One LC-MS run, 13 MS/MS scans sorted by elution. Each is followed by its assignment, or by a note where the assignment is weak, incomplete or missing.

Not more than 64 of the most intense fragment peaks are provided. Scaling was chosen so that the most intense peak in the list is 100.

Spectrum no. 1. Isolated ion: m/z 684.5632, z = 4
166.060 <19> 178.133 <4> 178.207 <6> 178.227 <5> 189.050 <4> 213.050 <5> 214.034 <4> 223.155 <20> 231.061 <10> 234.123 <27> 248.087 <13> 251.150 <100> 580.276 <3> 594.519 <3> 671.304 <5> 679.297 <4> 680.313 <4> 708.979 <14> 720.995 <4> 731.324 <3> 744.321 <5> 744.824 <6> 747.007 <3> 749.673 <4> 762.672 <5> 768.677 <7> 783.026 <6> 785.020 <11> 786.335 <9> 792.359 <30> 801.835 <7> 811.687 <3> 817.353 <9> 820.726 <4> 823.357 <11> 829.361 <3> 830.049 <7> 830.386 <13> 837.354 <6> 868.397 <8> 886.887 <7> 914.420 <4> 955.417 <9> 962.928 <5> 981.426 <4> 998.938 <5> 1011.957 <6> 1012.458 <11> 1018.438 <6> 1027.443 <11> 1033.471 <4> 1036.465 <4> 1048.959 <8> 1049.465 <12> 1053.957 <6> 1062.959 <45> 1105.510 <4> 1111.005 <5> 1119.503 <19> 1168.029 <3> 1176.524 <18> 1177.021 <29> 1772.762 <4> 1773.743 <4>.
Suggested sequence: LHPESK[+114.0429]DDKHGSYEDAVHSGALND (85%); else LHPESKDDK[+114.0429]HGSYEDAVHSGALND (5%)
The peaks do not settle the modification site.
Chemical formula: C114H171N35O44 | Explained intensity: 38% | Protein: T-complex protein 1 subunit alpha (TCP1, P17987) | Neutral mass: 2734.224 Da
Marked peaks for the leading candidate: 248.087 (y2+), 786.335 (y15++), 251.150 (b2+), 1036.465 (b8+), 1011.957 (b17++), 749.673 (b19+++), 768.677 (b20+++), 792.359 (b21+++), 830.049 (b22+++), 231.061 (y2-NH3+), 981.426 (y10-NH3+), 671.304 (b11-NH3++), 223.155 (a2+), 680.313 (parent-NH3++++), 830.386 (b22+++ iso1), 1012.458 (b17++ iso1)

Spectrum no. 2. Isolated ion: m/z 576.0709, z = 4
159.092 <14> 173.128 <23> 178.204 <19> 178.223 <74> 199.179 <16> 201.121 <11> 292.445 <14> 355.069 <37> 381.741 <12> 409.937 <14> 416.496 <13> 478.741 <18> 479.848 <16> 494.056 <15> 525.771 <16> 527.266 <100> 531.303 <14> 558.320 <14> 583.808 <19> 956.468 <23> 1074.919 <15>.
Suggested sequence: KIHALTITWALPPQQQHYR (60%)
Neutral mass: 2300.254 Da
Marked peaks: 956.468 (y7+), 478.741 (y7++), 527.266 (y8++), 583.808 (y9++), 159.092 (W immonium)

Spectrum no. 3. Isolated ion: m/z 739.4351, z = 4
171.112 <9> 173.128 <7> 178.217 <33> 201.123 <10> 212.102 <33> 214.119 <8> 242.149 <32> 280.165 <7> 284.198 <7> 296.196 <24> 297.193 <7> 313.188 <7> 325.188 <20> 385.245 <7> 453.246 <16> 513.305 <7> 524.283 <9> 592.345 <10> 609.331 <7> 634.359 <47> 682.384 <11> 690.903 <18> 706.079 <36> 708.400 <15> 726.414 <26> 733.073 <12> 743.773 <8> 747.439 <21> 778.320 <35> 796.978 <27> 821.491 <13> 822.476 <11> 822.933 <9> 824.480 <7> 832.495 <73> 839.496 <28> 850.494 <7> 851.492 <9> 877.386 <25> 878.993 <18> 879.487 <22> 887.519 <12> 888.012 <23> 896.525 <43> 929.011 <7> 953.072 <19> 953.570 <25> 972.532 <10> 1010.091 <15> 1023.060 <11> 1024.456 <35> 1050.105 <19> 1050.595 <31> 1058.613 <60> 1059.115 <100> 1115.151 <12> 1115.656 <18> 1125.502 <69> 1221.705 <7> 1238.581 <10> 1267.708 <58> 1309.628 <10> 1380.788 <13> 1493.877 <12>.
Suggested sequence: VTIAQGGVLPNIQAVLLPKKTESHK[+114.0429]AK (40%); else VTIAQGGVLPNIQAVLLPK[+114.0429]KTESHKAK (30%); else VTIAQGGVLPNIQAVLLPKK[+114.0429]TESHKAK (20%)
The peaks do not settle the modification site.
Protein: Histone H2A type 2-C (H2AC20, Q16777) | Neutral mass: 2953.711 Da
Marked peaks for the leading candidate: 1267.708 (y10+), 634.359 (y10++), 1380.788 (y11+), 690.903 (y11++), 1493.877 (y12+), 747.439 (y12++), 796.978 (y13++), 832.495 (y14++), 896.525 (y15++), 953.072 (y16++), 1010.091 (y17++), 1058.613 (y18++), 706.079 (y18+++), 1115.151 (y19++), 743.773 (y19+++), 1221.705 (y22++), 201.123 (b2+), 385.245 (b4+), 513.305 (b5+), 726.414 (b8+), 839.496 (b9+), 1050.595 (b11+), 682.384 (y11-NH3++), 887.519 (y15-H2O++), 888.012 (y15-NH3++), 1050.105 (y18-NH3++), 296.196 (b3-H2O+), 609.331 (b7-H2O+), 708.400 (b8-H2O+), 821.491 (b9-H2O+), 822.476 (b9-NH3+), 173.128 (a2+), 212.102 (internal-PN), 214.119 (internal-GGV), 284.198 (internal-AVL), 313.188 (internal-IAQ), 325.188 (internal-LPN), 453.246 (internal-PNIQ), 524.283 (internal-PNIQA), 953.570 (y16++ iso1), 1059.115 (y18++ iso1), 1115.656 (y19++ iso1)
Likely interfering peptide: GLAITFVSDENDAK (2+), giving 171.112 (b2+), 242.149 (b3+), 778.320 (y7+), 877.386 (y8+), 1024.456 (y9+), 1125.502 (y10+), 1238.581 (y11+), 1309.628 (y12+)

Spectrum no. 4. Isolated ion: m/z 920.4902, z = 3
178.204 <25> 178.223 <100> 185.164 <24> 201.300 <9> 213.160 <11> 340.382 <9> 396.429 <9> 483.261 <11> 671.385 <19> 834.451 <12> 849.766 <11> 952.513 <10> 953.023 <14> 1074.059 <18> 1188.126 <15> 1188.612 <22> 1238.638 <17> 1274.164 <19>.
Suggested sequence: VIATDINESK[+114.0429]LQELEKYPGIQTR (65%); else VIATDINESKLQELEK[+114.0429]YPGIQTR (25%)
The peaks do not settle the modification site.
Protein: Dehydrogenase/reductase SDR family member 6 (BDH2, Q9BUT1) | Neutral mass: 2758.449 Da
Marked peaks for the leading candidate: 671.385 (y6+), 834.451 (y7+), 952.513 (y15++), 1074.059 (y17++), 1188.126 (y19++), 1238.638 (y20++), 1274.164 (y21++), 213.160 (b2+), 185.164 (a2+), 953.023 (y15++ iso1)

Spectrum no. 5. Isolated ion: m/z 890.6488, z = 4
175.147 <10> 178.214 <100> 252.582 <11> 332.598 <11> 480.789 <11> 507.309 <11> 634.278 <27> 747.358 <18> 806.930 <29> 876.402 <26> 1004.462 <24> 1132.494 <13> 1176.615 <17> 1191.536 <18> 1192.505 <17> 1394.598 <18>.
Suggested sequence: LAEQAERYDDMATC[+57.0215]MK[+114.0429]AVTEQGAELSNEER (60%)
Neutral mass: 3558.566 Da
Marked peaks: 634.278 (y5+), 747.358 (y6+), 876.402 (y7+), 1004.462 (y9+), 1191.536 (b10+)

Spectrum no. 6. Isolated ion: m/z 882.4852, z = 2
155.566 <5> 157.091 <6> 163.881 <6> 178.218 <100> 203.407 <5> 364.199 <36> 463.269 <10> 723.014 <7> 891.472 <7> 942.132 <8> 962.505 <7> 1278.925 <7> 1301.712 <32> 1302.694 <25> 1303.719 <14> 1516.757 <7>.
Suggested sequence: [+42.0106]-ALHVPK[+114.0429]APGFAQMLK (85%)
Chemical formula: C81H130N22O20S | Explained intensity: 33% | Protein: T-complex protein 1 subunit theta (CCT8, P50990) | Neutral mass: 1762.956 Da
Marked peaks: 891.472 (y8+), 962.505 (y9+), 1301.712 (y11+), 364.199 (b3+), 463.269 (b4+)

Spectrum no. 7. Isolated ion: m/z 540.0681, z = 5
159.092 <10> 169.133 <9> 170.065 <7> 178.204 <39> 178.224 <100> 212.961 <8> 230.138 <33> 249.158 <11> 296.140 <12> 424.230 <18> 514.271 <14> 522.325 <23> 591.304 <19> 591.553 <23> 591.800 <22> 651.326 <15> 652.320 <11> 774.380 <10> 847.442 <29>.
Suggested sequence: YGNPWEK[+114.0429]SRPEFMLPVHFYGK (60%)
Neutral mass: 2695.304 Da
Marked peaks: 514.271 (y4+), 651.326 (y5+), 847.442 (y7+), 424.230 (y7++), 159.092 (W immonium)

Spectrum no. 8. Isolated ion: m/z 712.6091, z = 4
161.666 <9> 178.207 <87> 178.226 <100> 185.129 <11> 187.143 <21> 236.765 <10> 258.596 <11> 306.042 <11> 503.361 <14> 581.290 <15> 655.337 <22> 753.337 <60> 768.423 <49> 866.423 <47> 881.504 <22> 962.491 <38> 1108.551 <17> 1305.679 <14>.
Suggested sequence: DLKPSNLLVNENC[+57.0215]ELK[+114.0429]IGDFGMAR (90%)
Chemical formula: C121H199N35O40S2 | Explained intensity: 42% | Protein: Mitogen-activated protein kinase 7 (MAPK7, Q13164) | Neutral mass: 2846.407 Da
Marked peaks: 581.290 (y5+), 753.337 (y7+), 866.423 (y8+), 1108.551 (y9+), 655.337 (b6+), 768.423 (b7+), 881.504 (b8+)

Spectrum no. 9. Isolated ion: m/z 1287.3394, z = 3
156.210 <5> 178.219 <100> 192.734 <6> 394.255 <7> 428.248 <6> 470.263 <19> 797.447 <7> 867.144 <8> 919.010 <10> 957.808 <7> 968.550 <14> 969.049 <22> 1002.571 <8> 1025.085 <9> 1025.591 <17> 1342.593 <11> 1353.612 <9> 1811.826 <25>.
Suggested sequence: K[+114.0429]PLLESGTLGTKGNVQVVIPFLTESYSSSQDPPEK (45%); else KPLLESGTLGTK[+114.0429]GNVQVVIPFLTESYSSSQDPPEK (15%)
The peaks do not settle the modification site.
Neutral mass: 3858.996 Da
Marked peaks for the leading candidate: 470.263 (y4+), 1811.826 (y16+), 919.010 (b17++), 968.550 (b18++), 1025.085 (b19++), 969.049 (b18++ iso1), 1025.591 (b19++ iso1)

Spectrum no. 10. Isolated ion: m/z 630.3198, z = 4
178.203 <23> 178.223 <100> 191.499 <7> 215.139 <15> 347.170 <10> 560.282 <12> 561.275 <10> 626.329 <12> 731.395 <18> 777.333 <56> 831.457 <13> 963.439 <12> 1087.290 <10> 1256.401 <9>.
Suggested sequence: ELSGTIK[+114.0429]EILGTAQSVGC[+57.0215]NVDGR (60%)
Neutral mass: 2517.250 Da
Marked peaks: 347.170 (y3+), 560.282 (y5+), 777.333 (y7+), 963.439 (y9+), 215.139 (a2+)

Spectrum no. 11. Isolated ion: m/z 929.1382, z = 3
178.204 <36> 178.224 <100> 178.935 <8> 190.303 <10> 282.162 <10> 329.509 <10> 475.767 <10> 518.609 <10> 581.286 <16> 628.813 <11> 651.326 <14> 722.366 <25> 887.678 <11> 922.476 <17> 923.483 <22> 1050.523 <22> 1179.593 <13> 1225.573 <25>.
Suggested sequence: FTDLFEK[+114.0429]MVPVSVQQSLAAYNQR (60%)
Neutral mass: 2784.393 Da
Marked peaks: 651.326 (y5+), 722.366 (y6+), 922.476 (y8+), 1050.523 (y9+), 1225.573 (b9+), 581.286 (y10-NH3++)

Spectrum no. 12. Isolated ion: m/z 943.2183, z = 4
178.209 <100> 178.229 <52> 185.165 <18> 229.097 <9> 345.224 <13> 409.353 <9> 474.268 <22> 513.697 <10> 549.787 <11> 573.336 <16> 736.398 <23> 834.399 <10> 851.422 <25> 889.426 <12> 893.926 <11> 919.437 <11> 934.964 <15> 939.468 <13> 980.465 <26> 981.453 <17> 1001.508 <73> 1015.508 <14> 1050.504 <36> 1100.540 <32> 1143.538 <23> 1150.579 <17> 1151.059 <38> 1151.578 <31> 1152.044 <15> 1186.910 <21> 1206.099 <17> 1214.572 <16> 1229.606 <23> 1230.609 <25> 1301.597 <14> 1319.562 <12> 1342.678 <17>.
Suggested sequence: VLDFEHFLPMLQTVAK[+114.0429]NKDQGTYEDYVEGLR (80%); else VLDFEHFLPMLQTVAKNK[+114.0429]DQGTYEDYVEGLR (20%)
The peaks do not settle the modification site.
Protein: Myosin light polypeptide 6 (MYL6, P60660) | Neutral mass: 3768.844 Da
Marked peaks for the leading candidate: 345.224 (y3+), 474.268 (y4+), 573.336 (y5+), 736.398 (y6+), 851.422 (y7+), 980.465 (y8+), 1143.538 (y9+), 1301.597 (y11+), 893.926 (y15++), 1050.504 (y17++), 1150.579 (y19++), 1214.572 (y20++), 1001.508 (b8+), 549.787 (b9++), 1229.606 (b10+), 1342.678 (b11+), 834.399 (y7-NH3+), 185.165 (a2+), 1230.609 (b10+ iso1)

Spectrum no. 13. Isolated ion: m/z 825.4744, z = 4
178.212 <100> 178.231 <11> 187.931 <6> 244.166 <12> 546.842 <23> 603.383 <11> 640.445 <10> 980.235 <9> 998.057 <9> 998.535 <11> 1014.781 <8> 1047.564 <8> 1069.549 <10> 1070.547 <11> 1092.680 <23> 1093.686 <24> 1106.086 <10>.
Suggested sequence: NDEELNKLLGK[+114.0429]VTIAQGGVLPNIQAVLLPK (45%); else NDEELNK[+114.0429]LLGKVTIAQGGVLPNIQAVLLPK (15%)
The peaks do not settle the modification site.
Neutral mass: 3297.868 Da
Marked peaks for the leading candidate: 244.166 (y2+), 640.445 (y6+), 1092.680 (y10+), 546.842 (y10++), 603.383 (y11++), 1069.549 (b9+), 1047.564 (b19++), 1070.547 (b9+ iso1), 1093.686 (y10+ iso1)

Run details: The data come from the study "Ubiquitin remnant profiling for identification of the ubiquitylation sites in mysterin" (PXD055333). The material is from Homo sapiens. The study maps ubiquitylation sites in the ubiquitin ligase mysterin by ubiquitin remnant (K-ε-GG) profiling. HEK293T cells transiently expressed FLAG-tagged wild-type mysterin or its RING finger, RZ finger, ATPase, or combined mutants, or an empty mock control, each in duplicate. Sample conditions: strain: HEK293T; material: cells; genotype: mysterin RING finger and RZ finger mutant (H4014N/H4509A) overexpression; extract: K-ε-GG ubiquitin remnant peptide enrichment. Proteolytic enzyme: trypsin. Instrument: Orbitrap Fusion Lumos, HCD.